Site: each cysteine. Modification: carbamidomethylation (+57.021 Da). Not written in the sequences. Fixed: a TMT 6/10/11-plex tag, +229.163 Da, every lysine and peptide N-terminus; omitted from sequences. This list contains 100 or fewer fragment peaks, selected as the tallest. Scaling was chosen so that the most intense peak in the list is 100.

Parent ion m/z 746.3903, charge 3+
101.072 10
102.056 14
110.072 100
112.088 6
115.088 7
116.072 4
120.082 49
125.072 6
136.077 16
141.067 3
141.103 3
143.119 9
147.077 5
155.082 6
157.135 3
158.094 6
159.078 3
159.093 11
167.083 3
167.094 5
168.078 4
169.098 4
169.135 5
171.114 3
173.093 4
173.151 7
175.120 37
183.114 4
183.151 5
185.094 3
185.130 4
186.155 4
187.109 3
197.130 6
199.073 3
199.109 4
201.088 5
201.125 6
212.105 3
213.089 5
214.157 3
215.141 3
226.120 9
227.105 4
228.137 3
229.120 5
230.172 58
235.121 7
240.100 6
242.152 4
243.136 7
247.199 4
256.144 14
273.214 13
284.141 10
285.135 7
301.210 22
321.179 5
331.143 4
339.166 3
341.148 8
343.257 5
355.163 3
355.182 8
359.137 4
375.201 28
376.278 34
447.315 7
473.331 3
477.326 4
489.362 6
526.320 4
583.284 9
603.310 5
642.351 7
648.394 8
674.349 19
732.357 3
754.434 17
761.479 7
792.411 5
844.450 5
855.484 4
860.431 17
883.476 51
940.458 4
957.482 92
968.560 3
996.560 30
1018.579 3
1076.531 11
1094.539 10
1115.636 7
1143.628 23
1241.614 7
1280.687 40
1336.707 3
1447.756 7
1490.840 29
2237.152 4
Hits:
* APQDLELFHPWALDAER (prob. 99%)
Modified residues: only the fixed ones
Molecular formula: C100[13C]4H154N25[15N]O29
Calculated monoisotopic mass: 2236.1480 Da
Precursor mass error: +0.5 ppm
Intensity explained: 70%
Cleavages seen: 12 of 16
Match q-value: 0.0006
From protein: Metalloprotease PmbA (pmbA, Q0K887)
Position in protein: 121-137
Species: Cupriavidus necator
Observed mass: 2236.149 Da
Residues the ladder does not order: P2-Q3, D4-L5, L13-D14, A15-E16
Fragment matches: imm(H) = 110.07, y8+ = 957.48, intact tag = 230.17, b6+ = 883.48, imm(F) = 120.08, b9+ = 1280.69, y1+ = 175.12, b7+ = 996.56, y3+ = 375.20, b8+ = 1143.63, b1+ = 301.21, y6+ = 674.35, b5+ = 754.43, y7+ = 860.43, imm(E) = 102.06, internal-PW-CO = 256.14, a1+ = 273.21, y9-H2O+ = 1076.53, imm(W) = 159.09, imm(Q) = 101.07, y9+ = 1094.54, internal-PW = 284.14, internal-PQ = 226.12, internal-PQD = 341.15, internal-LE = 243.14, internal-HP = 235.12, internal-FH = 285.14, y10+ = 1241.61, a8+ = 1115.64, y1-NH3+ = 158.09, internal-DL-CO = 201.13, imm(R-NH3) = 112.09, internal-DL = 229.12, y5+ = 603.31, internal-AE = 201.09, a6+ = 855.48, y8-NH3+ = 940.46, b3+ = 526.32, internal-AE-CO = 173.09, prec+ = 2237.15, internal-AL = 185.13, a7+ = 968.56, internal-LE-CO = 215.14, internal-AL-CO = 157.14

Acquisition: Organism of origin: Cupriavidus necator H16. Digestion was done with trypsin. Measured on Q Exactive. Multiply charged fragments may be listed at their singly charged m/z, since the data were charge-deconvoluted.